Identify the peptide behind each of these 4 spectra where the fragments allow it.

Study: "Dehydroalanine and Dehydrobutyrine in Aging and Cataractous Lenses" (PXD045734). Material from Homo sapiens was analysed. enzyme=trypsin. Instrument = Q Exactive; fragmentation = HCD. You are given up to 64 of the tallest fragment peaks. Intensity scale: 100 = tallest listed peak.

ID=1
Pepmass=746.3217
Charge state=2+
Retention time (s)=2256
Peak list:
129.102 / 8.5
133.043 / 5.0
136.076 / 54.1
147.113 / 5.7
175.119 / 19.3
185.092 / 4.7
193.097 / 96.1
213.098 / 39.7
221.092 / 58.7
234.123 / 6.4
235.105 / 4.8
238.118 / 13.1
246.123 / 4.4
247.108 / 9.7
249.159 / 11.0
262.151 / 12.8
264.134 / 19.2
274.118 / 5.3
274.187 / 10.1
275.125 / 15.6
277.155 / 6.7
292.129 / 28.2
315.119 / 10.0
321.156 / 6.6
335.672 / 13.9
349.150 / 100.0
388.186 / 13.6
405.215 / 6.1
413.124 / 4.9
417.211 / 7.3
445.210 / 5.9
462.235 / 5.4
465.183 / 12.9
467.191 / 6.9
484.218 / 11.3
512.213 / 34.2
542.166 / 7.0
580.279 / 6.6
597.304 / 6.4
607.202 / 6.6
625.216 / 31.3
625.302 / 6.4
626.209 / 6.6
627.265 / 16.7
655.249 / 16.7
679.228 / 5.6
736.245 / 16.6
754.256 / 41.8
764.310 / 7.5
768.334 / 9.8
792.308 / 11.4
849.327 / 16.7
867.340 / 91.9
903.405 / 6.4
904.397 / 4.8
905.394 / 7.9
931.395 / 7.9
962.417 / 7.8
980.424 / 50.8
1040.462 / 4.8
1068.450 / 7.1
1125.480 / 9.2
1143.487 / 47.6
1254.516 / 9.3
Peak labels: 213.098 is y2, 465.183 is y4, 625.216 is y5, 754.256 is y6, 867.340 is y7, 980.424 is y8, 1143.487 is y9, 221.092 is b2, 349.150 is b3, 512.213 is b4, 625.302 is b5, 607.202 is y5-H2O, 736.245 is y6-H2O, 849.327 is y7-H2O, 962.417 is y8-H2O, 1125.480 is y9-H2O, 1254.516 is y10-NH3, 627.265 is y10-H2O++, 193.097 is a2, 321.156 is a3, 484.218 is a4, 597.304 is a5, 249.159 is YI-CO internal, 264.134 is YQ-CO internal, 275.125 is HH internal, 277.155 is YI internal, 292.129 is YQ internal, 405.215 is QYI internal, 413.124 is C(cam)DH internal, 542.166 is EC(cam)DH internal, 133.043 is imm(C(cam)), 136.076 is imm(Y)
Candidates, best first:
1) GYQYILEC(cam)DHHG: confident
Precursor mass error: +2.7 ppm
Bond coverage: 8 of 11
From protein: Beta-crystallin A3 (CRYBA1, P05813)
Precursor neutral mass: 1490.629 Da

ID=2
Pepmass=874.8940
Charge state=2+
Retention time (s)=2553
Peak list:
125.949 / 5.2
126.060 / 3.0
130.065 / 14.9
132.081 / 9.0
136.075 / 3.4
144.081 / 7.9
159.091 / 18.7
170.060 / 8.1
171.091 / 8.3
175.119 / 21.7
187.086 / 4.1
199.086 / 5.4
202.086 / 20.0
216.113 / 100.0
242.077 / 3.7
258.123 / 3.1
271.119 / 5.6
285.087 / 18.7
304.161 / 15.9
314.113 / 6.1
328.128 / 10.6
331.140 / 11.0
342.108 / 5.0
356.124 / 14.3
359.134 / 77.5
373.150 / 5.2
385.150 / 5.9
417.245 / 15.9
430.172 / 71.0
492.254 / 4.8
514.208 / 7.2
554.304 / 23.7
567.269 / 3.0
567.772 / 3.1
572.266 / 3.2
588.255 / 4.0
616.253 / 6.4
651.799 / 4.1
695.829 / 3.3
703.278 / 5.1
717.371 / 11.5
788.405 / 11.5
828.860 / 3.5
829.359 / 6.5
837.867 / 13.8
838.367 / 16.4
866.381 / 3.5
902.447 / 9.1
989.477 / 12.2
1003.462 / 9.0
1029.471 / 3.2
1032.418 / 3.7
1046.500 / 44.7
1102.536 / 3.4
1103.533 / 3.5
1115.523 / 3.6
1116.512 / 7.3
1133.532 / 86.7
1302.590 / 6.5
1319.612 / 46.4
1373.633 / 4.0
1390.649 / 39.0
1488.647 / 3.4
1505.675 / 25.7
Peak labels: 175.119 is y1, 304.161 is y2, 417.245 is y3, 554.304 is y4, 717.371 is y5, 788.405 is y6, 902.447 is y7, 989.477 is y8, 1046.500 is y9, 1133.532 is y10, 567.269 is y10++, 1319.612 is y11, 1390.649 is y12, 695.829 is y12++, 1505.675 is y13, 359.134 is b2, 430.172 is b3, 616.253 is b4, 703.278 is b5, 1032.418 is b9, 1029.471 is y9-NH3, 1115.523 is y10-H2O, 1116.512 is y10-NH3, 1302.590 is y11-NH3, 651.799 is y11-NH3++, 1373.633 is y12-NH3, 1488.647 is y13-NH3, 216.113 is a1, 331.140 is a2, 588.255 is a4, 866.381 is p-NH3++, 258.123 is AW internal, 373.150 is DAW internal, 136.075 is imm(Y), 159.091 is imm(W), 567.772 is y10++ M+1
Candidates, best first:
1) (cam)-WDAWSGSNAYHIER: likely
2) WD(cam)AWSGSNAYHIER: unlikely
The doubt is over which residue is modified.
From protein: Beta-crystallin A3 (CRYBA1, P05813)
Precursor neutral mass: 1747.773 Da

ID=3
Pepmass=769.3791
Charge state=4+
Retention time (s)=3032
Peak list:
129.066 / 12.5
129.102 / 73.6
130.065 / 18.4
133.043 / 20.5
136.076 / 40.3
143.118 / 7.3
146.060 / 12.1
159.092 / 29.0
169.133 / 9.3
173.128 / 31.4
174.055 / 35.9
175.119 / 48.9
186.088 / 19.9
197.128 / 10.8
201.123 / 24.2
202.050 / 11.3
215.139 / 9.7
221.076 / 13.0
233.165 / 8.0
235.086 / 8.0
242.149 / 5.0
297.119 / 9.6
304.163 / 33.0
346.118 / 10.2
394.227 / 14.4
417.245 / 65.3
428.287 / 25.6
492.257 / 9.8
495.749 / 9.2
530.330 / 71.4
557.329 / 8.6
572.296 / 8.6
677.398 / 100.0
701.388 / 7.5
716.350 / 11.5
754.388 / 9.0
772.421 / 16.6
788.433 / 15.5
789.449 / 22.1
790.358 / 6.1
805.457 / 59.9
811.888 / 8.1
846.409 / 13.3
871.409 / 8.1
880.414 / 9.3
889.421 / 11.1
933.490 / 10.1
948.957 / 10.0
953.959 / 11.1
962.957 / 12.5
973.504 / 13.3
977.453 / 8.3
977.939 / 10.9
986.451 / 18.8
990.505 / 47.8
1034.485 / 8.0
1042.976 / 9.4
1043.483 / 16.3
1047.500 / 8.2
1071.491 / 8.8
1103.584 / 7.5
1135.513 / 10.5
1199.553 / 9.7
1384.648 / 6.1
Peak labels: 175.119 is y1, 304.163 is y2, 417.245 is y3, 530.330 is y4, 677.398 is y5, 805.457 is y6, 811.888 is y13++, 986.451 is y16++, 201.123 is b2, 428.287 is b4, 557.329 is b5, 701.388 is b7, 772.421 is b8, 495.749 is b9++, 1103.584 is b10, 889.421 is b16++, 962.957 is b17++, 1042.976 is b18++, 1071.491 is b19++, 1135.513 is b20++, 1199.553 is b21++, 788.433 is y6-NH3, 394.227 is y6-H2O++, 973.504 is y8-NH3, 977.453 is y16-H2O++, 977.939 is y16-NH3++, 1034.485 is y17-NH3++, 880.414 is b16-H2O++, 953.959 is b17-H2O++, 173.128 is a2, 129.066 is GA internal, 186.088 is GQ internal, 346.118 is C(cam)GQ internal, 133.043 is imm(C(cam)), 136.076 is imm(Y), 159.092 is imm(W), 1043.483 is b18++ M+1
Candidates, best first:
1) SLKVESGAW(diox)IGYEHTSFC(cam)GQQFILER: probable
Precursor mass error: +8.7 ppm
Bond coverage: 18 of 25
From protein: Beta-crystallin A3 (CRYBA1, P05813)
Precursor neutral mass: 3073.487 Da

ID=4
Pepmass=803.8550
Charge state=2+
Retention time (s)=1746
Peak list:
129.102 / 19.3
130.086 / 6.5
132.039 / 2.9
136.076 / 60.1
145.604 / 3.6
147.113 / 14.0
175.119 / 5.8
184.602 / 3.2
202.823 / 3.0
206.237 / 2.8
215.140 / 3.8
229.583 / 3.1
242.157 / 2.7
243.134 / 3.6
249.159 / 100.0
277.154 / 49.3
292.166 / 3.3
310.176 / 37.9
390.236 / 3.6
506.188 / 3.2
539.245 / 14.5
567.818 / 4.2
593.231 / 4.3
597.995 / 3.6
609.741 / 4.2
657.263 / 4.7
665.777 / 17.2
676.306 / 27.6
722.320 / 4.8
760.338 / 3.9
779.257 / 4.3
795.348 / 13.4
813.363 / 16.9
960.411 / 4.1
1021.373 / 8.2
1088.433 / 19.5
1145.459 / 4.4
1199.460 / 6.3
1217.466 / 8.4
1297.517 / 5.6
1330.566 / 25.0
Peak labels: 147.113 is y1, 310.176 is y2, 539.245 is y5, 676.306 is y6, 813.363 is y7, 1088.433 is y9, 1217.466 is y10, 665.777 is y11++, 722.320 is y12++, 277.154 is b2, 390.236 is b3, 1297.517 is b11, 129.102 is y1-H2O, 130.086 is y1-NH3, 292.166 is y2-H2O, 1199.460 is y10-H2O, 657.263 is y11-NH3++, 249.159 is a2, 215.140 is LE-CO internal, 243.134 is LE internal, 136.076 is imm(Y)
Candidates, best first:
1) YILEC(cam)DHHGGDYK: confident
Precursor mass error: +4.5 ppm
Bond coverage: 9 of 12
From protein: Beta-crystallin A3 (CRYBA1, P05813)
Precursor neutral mass: 1605.695 Da